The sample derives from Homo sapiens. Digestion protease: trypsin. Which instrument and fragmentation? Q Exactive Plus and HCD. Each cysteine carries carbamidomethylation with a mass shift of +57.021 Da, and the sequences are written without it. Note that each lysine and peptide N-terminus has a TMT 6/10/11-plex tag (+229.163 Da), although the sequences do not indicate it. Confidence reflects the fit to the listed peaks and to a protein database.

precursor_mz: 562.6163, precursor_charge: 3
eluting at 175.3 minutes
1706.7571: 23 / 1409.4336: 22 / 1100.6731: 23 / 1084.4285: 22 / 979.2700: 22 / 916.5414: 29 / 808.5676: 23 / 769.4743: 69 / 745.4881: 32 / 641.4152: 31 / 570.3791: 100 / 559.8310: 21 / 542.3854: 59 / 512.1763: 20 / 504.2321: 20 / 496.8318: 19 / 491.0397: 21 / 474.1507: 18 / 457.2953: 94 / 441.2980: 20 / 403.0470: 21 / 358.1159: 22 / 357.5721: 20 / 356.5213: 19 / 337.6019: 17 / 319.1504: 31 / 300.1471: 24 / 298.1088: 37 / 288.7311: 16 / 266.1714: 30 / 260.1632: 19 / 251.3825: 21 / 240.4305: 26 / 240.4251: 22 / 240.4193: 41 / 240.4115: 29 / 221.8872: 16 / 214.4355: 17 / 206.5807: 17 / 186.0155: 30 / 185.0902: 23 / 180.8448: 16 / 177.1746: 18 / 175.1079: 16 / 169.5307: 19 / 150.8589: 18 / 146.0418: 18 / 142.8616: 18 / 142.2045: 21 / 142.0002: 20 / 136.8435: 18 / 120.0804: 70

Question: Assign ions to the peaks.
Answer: {"120.0804": "imm. F", "186.0155": "y1", "457.2953": "b2", "542.3854": "a3", "570.3791": "b3", "641.4152": "b4", "769.4743": "b5", "916.5414": "b6"}

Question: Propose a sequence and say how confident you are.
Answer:
1) LNLAQFLNEDLS[+79.9663]	secure